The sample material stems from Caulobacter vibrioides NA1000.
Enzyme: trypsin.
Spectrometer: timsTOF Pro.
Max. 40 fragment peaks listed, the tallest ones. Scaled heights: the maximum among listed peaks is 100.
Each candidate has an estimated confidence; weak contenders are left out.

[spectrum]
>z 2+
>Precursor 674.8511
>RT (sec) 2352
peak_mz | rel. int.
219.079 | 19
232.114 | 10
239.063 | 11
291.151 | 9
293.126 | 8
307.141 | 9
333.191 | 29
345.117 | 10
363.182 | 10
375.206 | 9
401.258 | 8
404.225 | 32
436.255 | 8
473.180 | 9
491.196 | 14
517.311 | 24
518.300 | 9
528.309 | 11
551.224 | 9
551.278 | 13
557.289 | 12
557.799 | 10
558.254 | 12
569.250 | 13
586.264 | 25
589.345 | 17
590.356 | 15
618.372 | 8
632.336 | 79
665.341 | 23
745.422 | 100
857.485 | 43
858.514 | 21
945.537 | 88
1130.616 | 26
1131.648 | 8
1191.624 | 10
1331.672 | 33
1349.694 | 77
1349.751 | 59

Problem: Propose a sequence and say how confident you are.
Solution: SMGQSILDLASAR
Conf.: 99%

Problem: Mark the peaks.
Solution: 745.422 = y(7), 945.537 = y(9), 632.336 = y(6), 404.225 = y(4), 333.191 = y(3), 1130.616 = y(11), 586.264 = b(6)-H2O, 517.311 = y(5), 858.514 = y(8), 219.079 = b(2), 491.196 = b(5), 473.180 = b(5)-H2O

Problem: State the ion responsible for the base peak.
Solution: m/z 745.422 is due to y(7), that is, the last 7 residues (LDLASAR), charge 1+.